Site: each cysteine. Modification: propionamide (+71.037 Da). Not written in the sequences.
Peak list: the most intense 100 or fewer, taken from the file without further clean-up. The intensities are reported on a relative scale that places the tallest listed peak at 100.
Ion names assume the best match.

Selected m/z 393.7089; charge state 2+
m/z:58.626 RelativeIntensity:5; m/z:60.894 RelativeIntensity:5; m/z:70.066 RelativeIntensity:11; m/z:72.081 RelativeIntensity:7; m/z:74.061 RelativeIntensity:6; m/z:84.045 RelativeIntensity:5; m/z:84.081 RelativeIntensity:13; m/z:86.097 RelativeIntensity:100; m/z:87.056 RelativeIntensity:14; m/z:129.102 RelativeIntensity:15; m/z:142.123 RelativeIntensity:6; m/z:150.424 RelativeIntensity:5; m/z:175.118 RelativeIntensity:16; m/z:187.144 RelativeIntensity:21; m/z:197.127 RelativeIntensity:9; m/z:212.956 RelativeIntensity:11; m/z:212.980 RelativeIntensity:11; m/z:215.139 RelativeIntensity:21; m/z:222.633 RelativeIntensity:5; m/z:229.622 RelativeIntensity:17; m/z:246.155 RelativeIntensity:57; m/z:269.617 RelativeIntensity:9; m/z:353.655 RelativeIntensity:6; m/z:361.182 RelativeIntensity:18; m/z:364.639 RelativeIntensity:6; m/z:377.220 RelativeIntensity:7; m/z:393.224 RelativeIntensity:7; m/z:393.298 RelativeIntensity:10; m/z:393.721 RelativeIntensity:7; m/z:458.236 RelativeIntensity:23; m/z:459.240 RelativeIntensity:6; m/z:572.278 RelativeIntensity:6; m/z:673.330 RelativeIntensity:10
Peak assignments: 175.12 -> y1, 246.16 -> y2, 361.18 -> y3, 458.24 -> y4, 229.62 -> y4 2+, 572.28 -> y5, 673.33 -> y6, 215.14 -> b2, 197.13 -> b2-H2O, 187.14 -> a2, 70.07 -> immonium P, 74.06 -> immonium T, 86.10 -> immonium L/I, 87.06 -> immonium N, 459.24 -> y4 isotope
Peptide call: ITNPN[Deamidated]AR, 0.99
Mods: deamidation on N5; Molecular formula: C32H55N11O12; Calculated mass: 785.4032 Da; Precursor mass error: +0.1 ppm; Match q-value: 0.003; Protein: Large ribosomal subunit protein eL32 (RPL32, Q3SZQ6); Protein positions: 122-128; Taxon: Bos taurus; Order not fixed by the main ion series: none

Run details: Organism of origin: Bos taurus. Sample details: strain: German Holstein; material: kidney cortex and medulla; medium: total mixed ration, 15% crude protein. Proteolysis was carried out with trypsin. Acquisition instrument: Q Exactive HF.